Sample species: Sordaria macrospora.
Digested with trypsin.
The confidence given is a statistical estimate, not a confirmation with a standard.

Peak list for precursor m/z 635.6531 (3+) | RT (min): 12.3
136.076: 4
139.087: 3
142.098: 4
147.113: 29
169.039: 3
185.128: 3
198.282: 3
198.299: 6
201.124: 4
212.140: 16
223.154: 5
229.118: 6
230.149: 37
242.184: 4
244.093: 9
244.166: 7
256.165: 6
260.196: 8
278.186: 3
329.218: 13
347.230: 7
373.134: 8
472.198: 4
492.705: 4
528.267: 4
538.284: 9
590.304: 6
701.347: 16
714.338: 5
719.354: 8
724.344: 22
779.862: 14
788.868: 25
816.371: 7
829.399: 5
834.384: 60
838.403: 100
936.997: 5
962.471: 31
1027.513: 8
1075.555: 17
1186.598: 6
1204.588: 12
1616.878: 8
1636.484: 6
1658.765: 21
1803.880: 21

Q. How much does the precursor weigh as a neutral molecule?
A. (m/z − 1.00728) × 3 = 1903.937 Da.

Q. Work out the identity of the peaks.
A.
- y14²⁺, 838.40
- y7, 834.38
- b2, 230.15
- y8, 962.47
- y1, 147.11
- y13²⁺, 788.87
- y12²⁺, 724.34
- y15, 1803.88
- y14-NH3, 1658.77
- y9, 1075.56
- b6, 701.35
- b2-H2O, 212.14
- b13²⁺, 779.86
- b3, 329.22
- y10, 1204.59
- y9²⁺, 538.28
- internal EN, 244.09
- internal ENE, 373.13
- y2, 260.20
- y6, 719.35
- y3, 347.23
- y7-H2O, 816.37
- y5, 590.30
- b10, 1186.60
- internal VE, 229.12
- y14-H2O²⁺, 829.40
- internal SL, 201.12
- y2-H2O, 242.18

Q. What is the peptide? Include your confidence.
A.
  TKVENEELKDENESLK	high, 99%

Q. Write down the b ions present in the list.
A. b2, b3, b6, b10 and b13.

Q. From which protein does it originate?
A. GTPase-activating protein GYP5 (SMACR_06265, A0A8S8ZK03), residues 824 to 839.

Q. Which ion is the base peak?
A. m/z 838.403 is due to y14²⁺, that is, the last 14 residues (VENEELKDENESLK), charge 2+.

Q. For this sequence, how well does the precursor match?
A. The calculated m/z is 635.6531, so the error is 0.0 ppm.